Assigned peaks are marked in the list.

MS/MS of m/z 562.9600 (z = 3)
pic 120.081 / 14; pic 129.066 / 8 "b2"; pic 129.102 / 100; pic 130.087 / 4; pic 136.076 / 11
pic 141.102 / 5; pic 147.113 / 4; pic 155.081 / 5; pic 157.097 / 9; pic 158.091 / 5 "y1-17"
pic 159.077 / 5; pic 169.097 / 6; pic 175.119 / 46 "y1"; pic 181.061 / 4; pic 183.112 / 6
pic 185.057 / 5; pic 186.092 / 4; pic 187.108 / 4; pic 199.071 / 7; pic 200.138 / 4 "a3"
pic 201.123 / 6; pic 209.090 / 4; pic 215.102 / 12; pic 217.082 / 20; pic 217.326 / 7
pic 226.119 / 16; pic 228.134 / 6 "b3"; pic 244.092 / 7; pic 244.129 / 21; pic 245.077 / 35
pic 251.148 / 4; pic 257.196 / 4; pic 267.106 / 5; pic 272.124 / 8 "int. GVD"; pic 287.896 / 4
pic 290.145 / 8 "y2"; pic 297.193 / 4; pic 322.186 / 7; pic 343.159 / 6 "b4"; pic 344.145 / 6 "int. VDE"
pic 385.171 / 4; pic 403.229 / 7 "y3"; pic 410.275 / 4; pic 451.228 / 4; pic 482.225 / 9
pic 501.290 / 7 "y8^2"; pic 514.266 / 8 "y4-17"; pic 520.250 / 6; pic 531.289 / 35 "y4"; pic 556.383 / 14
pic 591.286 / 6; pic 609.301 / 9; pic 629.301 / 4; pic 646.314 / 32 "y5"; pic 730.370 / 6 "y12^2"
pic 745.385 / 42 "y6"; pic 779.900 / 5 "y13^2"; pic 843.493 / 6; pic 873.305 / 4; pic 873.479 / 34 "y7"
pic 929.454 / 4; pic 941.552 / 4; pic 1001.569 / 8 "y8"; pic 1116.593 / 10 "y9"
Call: AGVDEVDKKVDQLDR
Certainty: firm, 99%
Modified residues: none
Calculated mass: 1685.8584 Da
Share of listed intensity explained: 41%
Cleavages seen: 12 of 14
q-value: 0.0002
Measured neutral mass: 1685.858 Da
Residues the ladder does not order: A1-G2, E5-V6

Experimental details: Proteins were cut into peptides with trypsin. Mass spectrometer: Q Exactive HF.